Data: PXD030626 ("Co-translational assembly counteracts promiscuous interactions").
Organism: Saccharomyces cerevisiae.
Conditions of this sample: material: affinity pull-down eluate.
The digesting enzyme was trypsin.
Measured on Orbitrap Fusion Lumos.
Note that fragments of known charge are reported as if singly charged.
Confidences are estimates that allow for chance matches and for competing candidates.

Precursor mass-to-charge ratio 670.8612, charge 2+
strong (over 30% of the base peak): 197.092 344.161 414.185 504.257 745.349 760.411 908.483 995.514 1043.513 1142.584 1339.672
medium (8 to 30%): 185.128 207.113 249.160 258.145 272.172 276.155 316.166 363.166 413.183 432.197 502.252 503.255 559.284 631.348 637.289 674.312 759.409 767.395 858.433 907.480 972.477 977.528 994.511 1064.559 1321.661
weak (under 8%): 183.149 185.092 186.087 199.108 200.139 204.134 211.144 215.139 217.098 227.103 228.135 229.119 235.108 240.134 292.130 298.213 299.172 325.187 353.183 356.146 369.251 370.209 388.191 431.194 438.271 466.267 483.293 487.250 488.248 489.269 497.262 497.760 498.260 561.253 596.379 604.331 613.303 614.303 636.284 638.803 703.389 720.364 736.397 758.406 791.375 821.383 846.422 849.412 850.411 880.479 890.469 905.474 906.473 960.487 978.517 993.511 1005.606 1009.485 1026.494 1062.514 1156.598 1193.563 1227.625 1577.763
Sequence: LAIANIADASEPR
Reliability: almost certain
PTMs: none; Chemical formula: C57H97N17O20; Theoretical neutral mass: 1339.7096 Da; Precursor mass error: -1.3 ppm; Explained intensity: 17%; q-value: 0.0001; From protein: Transcription factor NRM1 (NRM1, P53718); Residues: 21-33; Protein's organism: Saccharomyces cerevisiae; Precursor neutral mass: 1339.708 Da; Stretches of unproven order: S10-E11, P12-R13
Peak identities: 185.128 b2, 272.172 y2, 298.213 b3, 369.251 b4, 466.267 b5-NH3, 483.293 b5, 488.248 y4, 559.284 y5, 596.379 b6, 674.312 y6, 745.349 y7, 858.433 y8, 972.477 y9, 1026.494 y10-NH3, 1043.513 y10, 1156.598 y11, 1227.625 y12